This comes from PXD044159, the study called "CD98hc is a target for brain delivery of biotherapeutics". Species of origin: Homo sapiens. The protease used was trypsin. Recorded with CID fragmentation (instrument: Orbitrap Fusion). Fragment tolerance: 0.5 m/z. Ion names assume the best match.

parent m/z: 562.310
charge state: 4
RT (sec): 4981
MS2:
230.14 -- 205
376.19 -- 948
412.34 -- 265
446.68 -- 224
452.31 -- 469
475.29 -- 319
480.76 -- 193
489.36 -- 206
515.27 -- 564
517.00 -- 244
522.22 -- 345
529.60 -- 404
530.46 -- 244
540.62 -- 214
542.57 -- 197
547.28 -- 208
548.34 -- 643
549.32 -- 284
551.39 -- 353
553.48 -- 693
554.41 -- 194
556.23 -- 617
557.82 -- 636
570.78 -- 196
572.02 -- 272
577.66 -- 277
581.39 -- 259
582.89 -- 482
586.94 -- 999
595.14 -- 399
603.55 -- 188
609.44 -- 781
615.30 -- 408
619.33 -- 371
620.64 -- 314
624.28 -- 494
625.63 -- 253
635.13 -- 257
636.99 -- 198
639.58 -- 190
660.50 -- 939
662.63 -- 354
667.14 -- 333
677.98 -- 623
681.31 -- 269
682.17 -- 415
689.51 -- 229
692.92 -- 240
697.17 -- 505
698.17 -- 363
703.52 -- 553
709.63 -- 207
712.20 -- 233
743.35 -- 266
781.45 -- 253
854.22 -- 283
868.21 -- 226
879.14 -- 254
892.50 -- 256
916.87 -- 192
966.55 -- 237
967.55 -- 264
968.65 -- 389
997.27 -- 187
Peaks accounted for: 376.19 y1+ +K[TMT6plex]; 489.36 y2+ +I; 603.55 y3+ +N; 660.50 y4+ +G; 412.34 y5++ +Y; 480.76 y6++ +H; 609.44 y9++ +VAS; 677.98 y10++ +H; 452.31 y10+++; 581.39 b3+ +[TMT6plex]-MGY; 682.17 b4+ +T; 892.50 b6+ +PL; 515.27 b7++ +H; 712.20 b11++; 475.29 b11+++; 557.82 parent-H2O++++
ID: [TMT6plex]-MGYTPLHVASHYGNIK[TMT6plex]
ID confidence: 99%
Calculated mass: 2245.2083 Da
Backbone bonds with an ion: 10 of 15
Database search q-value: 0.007
Taxon: Homo sapiens
Residues the ladder does not order: M1-Y3, P5-L6, V8-S10